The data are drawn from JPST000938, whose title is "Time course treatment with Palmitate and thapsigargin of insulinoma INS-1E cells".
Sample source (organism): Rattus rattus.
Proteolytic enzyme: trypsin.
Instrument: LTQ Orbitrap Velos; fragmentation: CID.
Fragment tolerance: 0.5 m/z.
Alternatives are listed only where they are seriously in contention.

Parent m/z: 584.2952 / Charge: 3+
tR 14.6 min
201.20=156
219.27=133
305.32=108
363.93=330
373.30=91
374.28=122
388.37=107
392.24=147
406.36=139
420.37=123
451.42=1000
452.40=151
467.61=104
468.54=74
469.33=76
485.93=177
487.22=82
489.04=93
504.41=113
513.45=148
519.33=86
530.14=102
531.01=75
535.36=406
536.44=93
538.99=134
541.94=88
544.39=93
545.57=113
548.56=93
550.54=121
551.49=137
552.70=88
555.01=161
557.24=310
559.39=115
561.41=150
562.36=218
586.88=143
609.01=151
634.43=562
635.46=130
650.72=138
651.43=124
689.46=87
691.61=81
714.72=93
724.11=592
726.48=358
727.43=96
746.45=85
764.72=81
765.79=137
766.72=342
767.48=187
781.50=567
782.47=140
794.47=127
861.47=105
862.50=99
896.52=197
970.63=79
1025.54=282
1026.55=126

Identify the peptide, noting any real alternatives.
1. [iTRAQ8plex]-TEVM[Oxidation]DEM[Oxidation]QK[iTRAQ8plex]	99%

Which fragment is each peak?
363.93,y(3)(2+)
406.36,b(1)
451.42,y(1)
452.40,y(1) M+1
485.93,y(5)(2+)
504.41,b(6)-H2O(2+)
513.45,b(6)(2+)
535.36,b(2)
536.44,b(2) M+1
559.39,y(6)(2+)
561.41,y(2)-H2O
586.88,b(7)(2+)
609.01,y(7)(2+)
634.43,b(3)
635.46,b(3) M+1
726.48,y(3)
727.43,y(3) M+1
781.50,b(4)
782.47,b(4) M+1
896.52,b(5)
970.63,y(5)
1025.54,b(6)
1026.55,b(6) M+1

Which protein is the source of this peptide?
Serine/threonine-protein kinase SIK3 (Sik3, M0RD40, Rattus norvegicus), residues 477 to 485; it is shared, with other genes numbering 1.